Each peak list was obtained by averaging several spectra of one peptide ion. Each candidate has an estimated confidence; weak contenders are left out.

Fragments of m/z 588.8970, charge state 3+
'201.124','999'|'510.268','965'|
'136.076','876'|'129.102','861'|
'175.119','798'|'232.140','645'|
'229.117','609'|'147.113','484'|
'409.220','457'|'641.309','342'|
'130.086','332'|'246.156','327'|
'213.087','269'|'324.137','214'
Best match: GN[+0.9840]GENSYGGN[+0.9840]GDMTYAR
ID confidence: 65%
Alternative assignments: GN[+0.9840]GEN[+0.9840]SYGGNGDMTYAR (prob. 15%); GNGEN[+0.9840]SYGGN[+0.9840]GDMTYAR (prob. 10%)
From protein: Outer membrane porin F (ompF, P02931)
Identified fragments under the best match: 136.076 = imm. Y, 175.119 = y1, 246.156 = y2, 409.220 = y3, 510.268 = y4, 641.309 = y5

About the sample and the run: Sample from Escherichia coli. How were the ions fragmented? By HCD.